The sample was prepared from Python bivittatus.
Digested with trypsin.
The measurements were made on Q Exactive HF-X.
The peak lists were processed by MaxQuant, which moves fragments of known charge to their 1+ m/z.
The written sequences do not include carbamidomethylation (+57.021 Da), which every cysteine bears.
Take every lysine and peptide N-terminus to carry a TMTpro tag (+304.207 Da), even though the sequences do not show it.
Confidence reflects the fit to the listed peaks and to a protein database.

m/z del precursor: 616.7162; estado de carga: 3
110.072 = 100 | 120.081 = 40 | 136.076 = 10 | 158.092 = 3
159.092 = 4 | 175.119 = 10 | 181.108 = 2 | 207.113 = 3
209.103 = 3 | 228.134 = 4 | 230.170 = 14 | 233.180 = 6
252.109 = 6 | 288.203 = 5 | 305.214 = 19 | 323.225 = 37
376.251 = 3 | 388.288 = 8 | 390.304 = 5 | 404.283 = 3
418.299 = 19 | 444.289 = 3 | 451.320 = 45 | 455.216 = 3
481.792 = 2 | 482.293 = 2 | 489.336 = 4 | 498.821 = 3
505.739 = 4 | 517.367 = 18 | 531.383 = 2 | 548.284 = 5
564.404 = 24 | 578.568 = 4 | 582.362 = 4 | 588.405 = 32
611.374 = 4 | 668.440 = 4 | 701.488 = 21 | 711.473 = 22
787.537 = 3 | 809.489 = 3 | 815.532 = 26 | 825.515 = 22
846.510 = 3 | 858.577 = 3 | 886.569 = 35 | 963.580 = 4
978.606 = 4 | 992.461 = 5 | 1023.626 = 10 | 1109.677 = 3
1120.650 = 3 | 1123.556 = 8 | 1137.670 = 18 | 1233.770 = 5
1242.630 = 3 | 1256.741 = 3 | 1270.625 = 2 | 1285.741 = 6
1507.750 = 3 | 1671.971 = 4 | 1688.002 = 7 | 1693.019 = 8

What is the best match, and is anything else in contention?
IVALNAHNFLK, 0.99

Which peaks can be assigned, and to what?
y1 at 451.320, y2 at 564.404, y3 at 711.473, y4 at 825.515, y5(2+) at 481.792, b1 at 418.299, b2 at 517.367, b3 at 588.405, b4 at 701.488, b5 at 815.532, b6 at 886.569, b7 at 1023.626, b8 at 1137.670, b8-NH3 at 1120.650, a1 at 390.304, a5 at 787.537, a6 at 858.577, a8 at 1109.677, internal AH-CO at 181.108, internal AH at 209.103, internal LN at 228.134, internal HN at 252.109, imm H at 110.072, imm F at 120.081, intact tag at 305.214, y5(2+) isotope at 482.293